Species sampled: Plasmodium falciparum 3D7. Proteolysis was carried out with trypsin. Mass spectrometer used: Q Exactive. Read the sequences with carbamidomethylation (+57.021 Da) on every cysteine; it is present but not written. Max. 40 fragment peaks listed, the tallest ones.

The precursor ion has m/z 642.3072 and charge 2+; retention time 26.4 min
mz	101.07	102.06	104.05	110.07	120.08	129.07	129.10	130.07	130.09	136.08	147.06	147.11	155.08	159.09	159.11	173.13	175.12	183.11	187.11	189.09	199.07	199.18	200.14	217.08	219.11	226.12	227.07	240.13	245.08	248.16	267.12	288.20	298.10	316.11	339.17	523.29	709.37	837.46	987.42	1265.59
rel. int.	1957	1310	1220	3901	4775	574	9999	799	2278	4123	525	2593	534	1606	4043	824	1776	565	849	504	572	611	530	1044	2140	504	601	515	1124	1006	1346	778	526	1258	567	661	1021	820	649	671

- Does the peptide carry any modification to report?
  No, there is none to report.

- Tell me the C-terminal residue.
  Residue: lysine (K).

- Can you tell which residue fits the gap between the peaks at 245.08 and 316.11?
  Gap of 71.03 observed, consistent with residue mass 71.04 for alanine (A).

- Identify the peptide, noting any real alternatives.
  * EDAMKWFQTK (confidence 0.99)

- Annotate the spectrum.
  101.07 (imm(Q)) | 102.06 (a1) | 104.05 (imm(M)) | 120.08 (imm(F)) | 129.10 (y1-H2O) | 130.09 (y1-NH3) | 147.11 (y1) | 159.09 (imm(W)) | 217.08 (a2) | 227.07 (b2-H2O) | 245.08 (b2) | 248.16 (y2) | 298.10 (b3-H2O) | 316.11 (b3) | 523.29 (y4) | 709.37 (y5) | 837.46 (y6)

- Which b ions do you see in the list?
  b2 and b3.

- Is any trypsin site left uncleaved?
  Yes, 1; the enzyme did not cut after K5.

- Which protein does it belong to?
  60S ribosomal protein L11a, putative (PF3D7_0719600, Q8IBQ6), residues 157 to 166.

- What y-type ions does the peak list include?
  y1, y2, y4, y5 and y6.